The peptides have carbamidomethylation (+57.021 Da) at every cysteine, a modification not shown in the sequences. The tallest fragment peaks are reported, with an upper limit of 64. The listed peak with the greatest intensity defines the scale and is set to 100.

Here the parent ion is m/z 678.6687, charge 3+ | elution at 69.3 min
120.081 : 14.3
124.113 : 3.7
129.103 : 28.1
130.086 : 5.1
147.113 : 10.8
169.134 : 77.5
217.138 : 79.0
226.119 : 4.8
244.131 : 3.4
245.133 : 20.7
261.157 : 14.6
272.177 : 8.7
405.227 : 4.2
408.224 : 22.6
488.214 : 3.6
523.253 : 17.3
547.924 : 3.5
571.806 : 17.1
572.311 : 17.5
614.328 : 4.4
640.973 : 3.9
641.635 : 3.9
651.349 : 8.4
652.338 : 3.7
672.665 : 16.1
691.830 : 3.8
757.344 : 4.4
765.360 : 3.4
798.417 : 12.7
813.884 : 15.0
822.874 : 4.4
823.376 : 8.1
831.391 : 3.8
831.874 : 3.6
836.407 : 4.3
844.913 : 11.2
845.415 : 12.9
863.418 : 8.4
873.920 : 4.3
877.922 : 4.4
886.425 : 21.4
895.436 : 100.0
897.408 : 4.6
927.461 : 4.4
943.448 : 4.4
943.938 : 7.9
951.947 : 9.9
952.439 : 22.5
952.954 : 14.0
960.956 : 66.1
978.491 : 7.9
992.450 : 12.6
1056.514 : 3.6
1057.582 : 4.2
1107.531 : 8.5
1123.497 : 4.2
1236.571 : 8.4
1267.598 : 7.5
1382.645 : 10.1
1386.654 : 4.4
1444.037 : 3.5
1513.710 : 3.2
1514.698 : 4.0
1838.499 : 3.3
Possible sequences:
#1 IMTFRPTMEEFKDFNK (confidence 99%)
Mods: none | Formula: C92H140N22O26S2 | Intensity explained: 66% | Bonds covered: 11 of 15 | Protein match: Lysine-specific demethylase 4B (KDM4B, O94953) | Taxon: Homo sapiens | Neutral mass: 2032.984 Da | Order taken from the database: F4-M8
Identified fragments: 120.081 = Imm-F | 129.103 = y1-H2O | 130.086 = y1-NH3 | 147.113 = y1 | 217.138 = a2 | 244.131 = y2-NH3 | 245.133 = b2 | 261.157 = y2 | 405.227 = internal TFR | 408.224 = y3 | 523.253 = y4 | 640.973 = y15³⁺ | 651.349 = y5 | 672.665 = parent-H2O³⁺ | 798.417 = y6 | 813.884 = b13²⁺ | 836.407 = y13-NH3²⁺ | 844.913 = y13²⁺ | 845.415 = y13²⁺ isotope | 886.425 = y14-H2O²⁺ | 895.436 = y14²⁺ | 927.461 = y7 | 951.947 = y15-H2O²⁺ | 952.439 = y15-NH3²⁺ | 960.956 = y15²⁺ | 978.491 = b8 | 1107.531 = b9 | 1236.571 = b10

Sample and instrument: Origin (species): Homo sapiens. Digestion was done with trypsin. The peptide ions were fragmented by HCD.